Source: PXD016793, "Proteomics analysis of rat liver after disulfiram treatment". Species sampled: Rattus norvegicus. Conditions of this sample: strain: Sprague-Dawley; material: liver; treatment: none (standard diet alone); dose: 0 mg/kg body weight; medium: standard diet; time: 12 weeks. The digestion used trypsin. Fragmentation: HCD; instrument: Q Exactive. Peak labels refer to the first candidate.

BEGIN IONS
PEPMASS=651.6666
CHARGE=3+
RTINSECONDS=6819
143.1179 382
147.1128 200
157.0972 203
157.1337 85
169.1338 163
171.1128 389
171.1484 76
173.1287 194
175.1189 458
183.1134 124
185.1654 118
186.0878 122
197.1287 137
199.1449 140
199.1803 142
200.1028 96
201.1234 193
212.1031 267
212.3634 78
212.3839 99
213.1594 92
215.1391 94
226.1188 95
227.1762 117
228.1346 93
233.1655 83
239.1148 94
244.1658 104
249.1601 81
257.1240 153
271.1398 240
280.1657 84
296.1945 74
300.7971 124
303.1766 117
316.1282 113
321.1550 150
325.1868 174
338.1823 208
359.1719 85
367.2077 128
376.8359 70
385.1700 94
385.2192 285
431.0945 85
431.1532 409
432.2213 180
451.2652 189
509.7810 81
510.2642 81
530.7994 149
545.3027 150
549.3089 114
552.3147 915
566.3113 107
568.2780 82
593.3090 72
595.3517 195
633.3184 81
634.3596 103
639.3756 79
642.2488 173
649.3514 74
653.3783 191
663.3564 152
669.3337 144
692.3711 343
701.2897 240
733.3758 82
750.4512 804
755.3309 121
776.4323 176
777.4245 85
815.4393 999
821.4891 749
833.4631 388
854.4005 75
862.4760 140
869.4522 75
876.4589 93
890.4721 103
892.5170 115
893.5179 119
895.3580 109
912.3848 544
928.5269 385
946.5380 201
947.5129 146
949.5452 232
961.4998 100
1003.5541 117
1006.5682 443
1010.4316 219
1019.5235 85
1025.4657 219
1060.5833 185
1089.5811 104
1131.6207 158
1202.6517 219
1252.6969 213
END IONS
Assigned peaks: y7 = 815.4393 | b8 = 912.3848 | internal PW[+31.9898]D = 431.1532 | y8 = 928.5269 | y3 = 385.2192 | b6 = 701.2897 | b3 = 271.1398 | b9 = 1025.4657 | y11 = 1252.6969 | b2 = 157.0972 | y1 = 147.1128 | y5 = 595.3517 | internal PNI = 325.1868 | internal PW[+31.9898]DPN = 642.2488 | y3-H2O = 367.2077 | internal PW[+31.9898]DPNI = 755.3309 | b8-NH3 = 895.3580
Proposed peptide: VGNPW[+31.9898]DPNILYGPLHTK - 85%; none of these - 15%
Mods: dioxidation on W5
Theoretical neutral mass: 1951.9792 Da
Precursor error: -0.6 ppm
Bonds covered: 9 of 16
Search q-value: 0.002
Protein match: Alpha-aminoadipic semialdehyde dehydrogenase (Aldh7a1, Q64057)
Location: 359-375
Order not shown by the fragments: V1-G2, P4-D6, P7-N8, Y11-G12, P13-L14, H15-T16